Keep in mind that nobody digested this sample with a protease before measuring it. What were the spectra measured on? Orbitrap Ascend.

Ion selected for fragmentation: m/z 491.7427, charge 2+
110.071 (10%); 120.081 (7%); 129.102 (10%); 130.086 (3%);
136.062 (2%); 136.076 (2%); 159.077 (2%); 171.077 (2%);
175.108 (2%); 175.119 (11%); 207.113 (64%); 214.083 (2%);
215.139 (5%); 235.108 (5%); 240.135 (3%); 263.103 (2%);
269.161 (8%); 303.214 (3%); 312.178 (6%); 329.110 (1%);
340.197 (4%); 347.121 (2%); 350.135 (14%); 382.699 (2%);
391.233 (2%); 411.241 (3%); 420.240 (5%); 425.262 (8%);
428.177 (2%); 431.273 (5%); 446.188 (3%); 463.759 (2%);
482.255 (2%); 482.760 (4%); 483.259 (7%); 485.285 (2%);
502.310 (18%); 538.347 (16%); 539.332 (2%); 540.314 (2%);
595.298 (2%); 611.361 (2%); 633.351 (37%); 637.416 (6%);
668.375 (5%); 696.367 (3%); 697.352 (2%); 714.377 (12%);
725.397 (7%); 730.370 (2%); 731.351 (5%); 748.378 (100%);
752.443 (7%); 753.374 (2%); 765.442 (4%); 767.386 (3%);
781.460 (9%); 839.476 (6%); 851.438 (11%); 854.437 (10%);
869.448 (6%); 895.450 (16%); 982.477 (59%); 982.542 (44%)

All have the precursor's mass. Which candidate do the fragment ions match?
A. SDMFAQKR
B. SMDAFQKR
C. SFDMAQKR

The answer is C, SFDMAQKR.

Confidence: very strong, 99%
Ion assignments: y(1)+ (175.119) | y(2)+ (303.214) | y(3)+ (431.273) | y(4)+ (502.310) | y(5)+ (633.351) | y(6)+ (748.378) | y(7)+ (895.450) | b(2)+ (235.108) | b(3)+ (350.135) | y(4)-NH3+ (485.285) | y(6)-H2O+ (730.370) | y(6)-NH3+ (731.351) | a(2)+ (207.113) | precursor+ (982.477) | int(FD) (263.103) | Imm-F (120.081)
Another precursor seems to contribute: GSSDVIIHR, 2+, precursor 492.27. Ions: y(2)+ (312.178) | b(4)+ (347.121) | y(3)+ (425.262) | b(5)+ (446.188) | y(4)+ (538.347) | y(5)+ (637.416) | y(6)+ (752.443) | y(7)+ (839.476)